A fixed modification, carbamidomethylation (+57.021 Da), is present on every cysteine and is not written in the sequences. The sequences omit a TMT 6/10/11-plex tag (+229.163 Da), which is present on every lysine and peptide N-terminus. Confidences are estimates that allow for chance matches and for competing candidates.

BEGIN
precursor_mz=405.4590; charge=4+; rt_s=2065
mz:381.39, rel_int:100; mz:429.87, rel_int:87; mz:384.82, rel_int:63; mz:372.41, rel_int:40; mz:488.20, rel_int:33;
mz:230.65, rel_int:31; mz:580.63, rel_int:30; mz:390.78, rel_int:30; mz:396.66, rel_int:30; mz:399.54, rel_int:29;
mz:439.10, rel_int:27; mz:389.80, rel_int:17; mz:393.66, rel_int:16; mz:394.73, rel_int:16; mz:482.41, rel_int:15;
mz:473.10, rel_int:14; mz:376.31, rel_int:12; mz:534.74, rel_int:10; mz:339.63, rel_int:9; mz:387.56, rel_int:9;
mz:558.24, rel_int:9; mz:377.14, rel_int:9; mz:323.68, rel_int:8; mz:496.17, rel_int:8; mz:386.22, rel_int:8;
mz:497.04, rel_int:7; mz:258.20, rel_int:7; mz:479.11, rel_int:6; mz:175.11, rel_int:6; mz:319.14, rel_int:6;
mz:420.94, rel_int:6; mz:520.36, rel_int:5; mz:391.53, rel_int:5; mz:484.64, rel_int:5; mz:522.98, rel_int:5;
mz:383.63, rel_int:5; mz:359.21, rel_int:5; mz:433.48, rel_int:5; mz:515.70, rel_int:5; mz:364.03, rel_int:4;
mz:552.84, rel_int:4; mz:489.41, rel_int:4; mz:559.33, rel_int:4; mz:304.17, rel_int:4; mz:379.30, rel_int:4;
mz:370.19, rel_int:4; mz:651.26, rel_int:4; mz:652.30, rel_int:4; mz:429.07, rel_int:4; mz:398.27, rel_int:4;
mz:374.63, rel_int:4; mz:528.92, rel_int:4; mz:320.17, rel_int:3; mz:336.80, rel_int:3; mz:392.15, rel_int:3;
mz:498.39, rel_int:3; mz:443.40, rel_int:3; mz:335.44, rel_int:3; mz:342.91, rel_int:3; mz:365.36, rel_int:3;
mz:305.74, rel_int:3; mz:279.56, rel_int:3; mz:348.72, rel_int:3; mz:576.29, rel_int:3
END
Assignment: ERLDDWDRER - 99%
Mods: only the fixed ones
Formula: C65[13C]4H108N21[15N]O23
Monoisotopic mass: 1617.8062 Da
Precursor mass error: +0.4 ppm
Matched intensity: 43%
Backbone bonds with an ion: 6 of 9
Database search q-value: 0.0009
From protein: YLP motif-containing protein 1 (YLPM1, P49750)
Protein positions: 1216-1225
Taxon: Homo sapiens
What each peak is:
175.11  y1
230.65  y3^2
304.17  y2
359.21  b1
372.41  b4^2
381.39  y5^2
429.87  b5^2
439.10  y6^2
482.41  b9^3
558.24  y4-17
559.33  y4-17 13C
580.63  b7^2

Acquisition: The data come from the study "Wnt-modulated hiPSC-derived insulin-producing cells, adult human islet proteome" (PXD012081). Organism: Homo sapiens. Sample details: run type: fraction series; material: hiPSC-derived pancreatic endocrine cells and adult pancreatic islets (mixed in TMT pool); extract: basic pH reversed-phase peptide fraction. Digestion of the proteins employed trypsin. The instrument was Orbitrap Fusion, and the fragmentation method was CID. Low-resolution MS/MS; allow 0.5 m/z on fragment masses.